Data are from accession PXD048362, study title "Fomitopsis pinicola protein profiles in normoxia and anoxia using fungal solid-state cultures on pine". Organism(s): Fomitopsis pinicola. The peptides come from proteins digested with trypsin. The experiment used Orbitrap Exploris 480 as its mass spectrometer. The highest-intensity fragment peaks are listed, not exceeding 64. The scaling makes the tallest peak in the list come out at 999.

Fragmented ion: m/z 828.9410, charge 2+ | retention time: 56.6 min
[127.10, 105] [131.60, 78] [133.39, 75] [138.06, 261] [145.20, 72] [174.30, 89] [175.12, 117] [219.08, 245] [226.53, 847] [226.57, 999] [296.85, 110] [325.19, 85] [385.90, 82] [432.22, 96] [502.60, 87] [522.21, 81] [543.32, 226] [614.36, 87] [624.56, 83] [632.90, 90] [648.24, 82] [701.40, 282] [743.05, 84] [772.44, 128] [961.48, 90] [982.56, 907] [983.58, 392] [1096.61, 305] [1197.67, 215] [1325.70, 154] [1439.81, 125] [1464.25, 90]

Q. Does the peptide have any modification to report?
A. Yes, this peptide carries oxidation on M2.

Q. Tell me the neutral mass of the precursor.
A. By the relation M = (m/z − 1.00728) × 2, M is 1655.867 Da.

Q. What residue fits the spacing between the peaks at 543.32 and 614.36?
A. The observed gap, 71.04, agrees with the residue mass of alanine (A), 71.04.

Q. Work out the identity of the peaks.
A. 175.12: y1 +R, 543.32: y5, 614.36: y6 +A, 701.40: y7 +S, 772.44: y8 +A, 982.56: y10 +PL, 1096.61: y11 +N, 1197.67: y12 +T, 1325.70: y14 +GA, 219.08: b2 +AM[+15.9949], 325.19: b4-64

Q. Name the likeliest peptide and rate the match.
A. AM[+15.9949]LGATNPLASAPGTIR
Certainty: 0.99

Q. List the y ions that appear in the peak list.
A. y1, y5, y6, y7, y8, y10, y11, y12 and y14.